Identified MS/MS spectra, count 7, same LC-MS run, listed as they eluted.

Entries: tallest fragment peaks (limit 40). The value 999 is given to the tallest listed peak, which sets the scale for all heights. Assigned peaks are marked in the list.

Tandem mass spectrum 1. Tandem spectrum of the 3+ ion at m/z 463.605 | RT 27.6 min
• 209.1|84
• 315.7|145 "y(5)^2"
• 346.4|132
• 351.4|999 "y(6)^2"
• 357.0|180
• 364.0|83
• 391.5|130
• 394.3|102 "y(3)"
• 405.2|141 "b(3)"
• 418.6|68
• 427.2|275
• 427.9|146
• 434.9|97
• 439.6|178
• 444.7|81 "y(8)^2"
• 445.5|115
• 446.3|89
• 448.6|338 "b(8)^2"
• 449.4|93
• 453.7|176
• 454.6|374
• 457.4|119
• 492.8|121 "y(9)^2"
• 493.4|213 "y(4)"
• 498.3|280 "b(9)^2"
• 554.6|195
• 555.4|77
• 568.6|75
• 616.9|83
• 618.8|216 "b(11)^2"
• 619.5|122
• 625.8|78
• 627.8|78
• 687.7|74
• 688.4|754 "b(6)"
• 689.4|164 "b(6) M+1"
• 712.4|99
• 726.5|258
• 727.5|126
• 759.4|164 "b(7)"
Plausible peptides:
1. R[Label:13C(6)]IEPADAHVLQK[Label:13C(6)] 0.99

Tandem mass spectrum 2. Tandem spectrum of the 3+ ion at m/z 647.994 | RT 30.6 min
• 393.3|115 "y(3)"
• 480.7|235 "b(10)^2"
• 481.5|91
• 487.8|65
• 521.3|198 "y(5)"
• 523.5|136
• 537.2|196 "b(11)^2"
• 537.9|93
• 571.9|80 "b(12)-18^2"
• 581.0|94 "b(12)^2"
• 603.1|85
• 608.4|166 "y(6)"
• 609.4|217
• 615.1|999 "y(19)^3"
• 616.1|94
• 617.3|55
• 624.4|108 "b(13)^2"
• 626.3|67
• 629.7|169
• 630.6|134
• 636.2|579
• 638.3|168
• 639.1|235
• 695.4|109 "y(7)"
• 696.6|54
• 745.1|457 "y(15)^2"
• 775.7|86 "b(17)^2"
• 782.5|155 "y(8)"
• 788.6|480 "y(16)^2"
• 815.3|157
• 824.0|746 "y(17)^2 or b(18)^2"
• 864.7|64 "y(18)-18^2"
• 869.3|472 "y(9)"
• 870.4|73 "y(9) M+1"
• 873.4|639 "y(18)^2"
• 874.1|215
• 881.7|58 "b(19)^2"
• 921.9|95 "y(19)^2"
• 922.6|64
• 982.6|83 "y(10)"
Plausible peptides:
1. VPVASPSAHNISSSSGAPDR[Label:13C(6)] 0.99

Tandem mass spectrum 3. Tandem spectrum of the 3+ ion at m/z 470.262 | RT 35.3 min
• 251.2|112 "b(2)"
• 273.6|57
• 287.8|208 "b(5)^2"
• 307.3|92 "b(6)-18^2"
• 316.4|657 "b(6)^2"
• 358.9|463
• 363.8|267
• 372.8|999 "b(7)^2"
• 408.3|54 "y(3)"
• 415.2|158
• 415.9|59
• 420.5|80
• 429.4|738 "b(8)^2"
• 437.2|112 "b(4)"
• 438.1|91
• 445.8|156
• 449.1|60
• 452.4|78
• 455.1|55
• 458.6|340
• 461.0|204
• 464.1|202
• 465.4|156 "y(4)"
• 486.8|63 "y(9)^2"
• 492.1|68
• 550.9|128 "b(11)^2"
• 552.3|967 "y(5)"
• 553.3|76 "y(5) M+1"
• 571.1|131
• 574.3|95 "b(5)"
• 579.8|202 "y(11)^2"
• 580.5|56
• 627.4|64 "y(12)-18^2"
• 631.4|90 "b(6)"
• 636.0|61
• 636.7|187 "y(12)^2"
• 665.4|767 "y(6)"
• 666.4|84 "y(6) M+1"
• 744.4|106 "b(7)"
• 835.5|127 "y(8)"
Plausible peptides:
1. HLADHGLLSGVQR[Label:13C(6)] 0.99

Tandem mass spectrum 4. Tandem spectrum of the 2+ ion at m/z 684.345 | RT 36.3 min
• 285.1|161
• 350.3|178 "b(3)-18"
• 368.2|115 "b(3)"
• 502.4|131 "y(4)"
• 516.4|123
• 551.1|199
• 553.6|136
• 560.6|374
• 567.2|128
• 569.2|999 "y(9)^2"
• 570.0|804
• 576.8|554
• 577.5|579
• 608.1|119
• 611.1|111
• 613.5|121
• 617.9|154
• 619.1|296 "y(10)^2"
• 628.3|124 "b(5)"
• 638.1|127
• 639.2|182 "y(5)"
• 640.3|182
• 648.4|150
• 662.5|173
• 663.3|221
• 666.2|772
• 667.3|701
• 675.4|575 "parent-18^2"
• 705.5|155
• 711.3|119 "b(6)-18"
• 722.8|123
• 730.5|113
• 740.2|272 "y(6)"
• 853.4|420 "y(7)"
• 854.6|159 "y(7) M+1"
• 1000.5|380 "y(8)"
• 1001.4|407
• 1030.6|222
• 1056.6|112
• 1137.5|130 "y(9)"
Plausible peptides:
1. MVHFLTHYADK[Label:13C(6)] 0.99

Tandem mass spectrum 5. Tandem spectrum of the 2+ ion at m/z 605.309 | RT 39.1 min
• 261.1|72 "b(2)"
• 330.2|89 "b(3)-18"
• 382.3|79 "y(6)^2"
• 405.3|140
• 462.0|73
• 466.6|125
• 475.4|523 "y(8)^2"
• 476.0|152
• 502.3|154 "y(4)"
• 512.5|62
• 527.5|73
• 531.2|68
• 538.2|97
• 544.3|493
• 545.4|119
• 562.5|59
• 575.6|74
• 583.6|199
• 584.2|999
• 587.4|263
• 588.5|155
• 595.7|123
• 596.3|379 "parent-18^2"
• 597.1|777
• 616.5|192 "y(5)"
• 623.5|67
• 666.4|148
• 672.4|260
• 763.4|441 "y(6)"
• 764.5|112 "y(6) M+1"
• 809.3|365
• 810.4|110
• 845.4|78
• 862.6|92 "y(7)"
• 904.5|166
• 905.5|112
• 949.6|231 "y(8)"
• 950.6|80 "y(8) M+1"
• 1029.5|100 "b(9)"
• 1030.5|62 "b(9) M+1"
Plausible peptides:
1. MESVFNHAIR[Label:13C(6)] 0.99

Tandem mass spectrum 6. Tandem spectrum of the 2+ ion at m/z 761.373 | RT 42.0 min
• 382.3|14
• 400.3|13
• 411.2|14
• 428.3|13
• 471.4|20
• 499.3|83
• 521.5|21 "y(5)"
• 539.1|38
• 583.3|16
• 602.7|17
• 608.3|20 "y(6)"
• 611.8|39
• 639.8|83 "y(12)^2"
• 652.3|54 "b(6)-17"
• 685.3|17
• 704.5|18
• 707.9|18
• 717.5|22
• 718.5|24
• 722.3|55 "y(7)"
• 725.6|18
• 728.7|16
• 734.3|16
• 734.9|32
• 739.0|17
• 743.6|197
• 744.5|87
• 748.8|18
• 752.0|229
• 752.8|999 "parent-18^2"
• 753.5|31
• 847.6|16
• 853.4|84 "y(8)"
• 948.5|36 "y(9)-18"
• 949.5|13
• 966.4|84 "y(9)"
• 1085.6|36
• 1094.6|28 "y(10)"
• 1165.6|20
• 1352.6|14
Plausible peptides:
1. QDLAQLMNSSGSHK[Label:13C(6)] 0.99

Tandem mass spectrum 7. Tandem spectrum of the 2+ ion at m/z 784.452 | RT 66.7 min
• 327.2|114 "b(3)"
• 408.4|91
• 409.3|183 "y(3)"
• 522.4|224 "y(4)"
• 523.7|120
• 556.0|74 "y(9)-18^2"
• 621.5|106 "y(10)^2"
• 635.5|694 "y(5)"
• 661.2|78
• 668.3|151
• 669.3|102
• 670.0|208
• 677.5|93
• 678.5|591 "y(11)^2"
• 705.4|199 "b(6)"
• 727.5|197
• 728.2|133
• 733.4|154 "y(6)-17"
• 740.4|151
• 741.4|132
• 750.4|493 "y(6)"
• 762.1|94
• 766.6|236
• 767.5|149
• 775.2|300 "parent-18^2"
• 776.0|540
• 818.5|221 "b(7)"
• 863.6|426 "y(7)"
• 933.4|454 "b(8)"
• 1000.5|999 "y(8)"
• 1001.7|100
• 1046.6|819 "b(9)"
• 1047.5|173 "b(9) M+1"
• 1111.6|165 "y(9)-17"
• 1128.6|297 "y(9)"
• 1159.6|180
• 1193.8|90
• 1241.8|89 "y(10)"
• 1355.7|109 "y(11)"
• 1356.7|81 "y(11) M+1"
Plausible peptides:
1. LVNLQHLDLLNNR[Label:13C(6)] 0.99

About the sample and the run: The specimen is from Mus musculus. Conditions of this sample: strain: TtT/GF; material: cultured cells; silac mix: vehicle (light) and TGFβ (heavy); fraction: fraction 15. The proteins had been digested by trypsin. Data acquired on LTQ Orbitrap. Expect fragment mass errors of up to 0.5 m/z.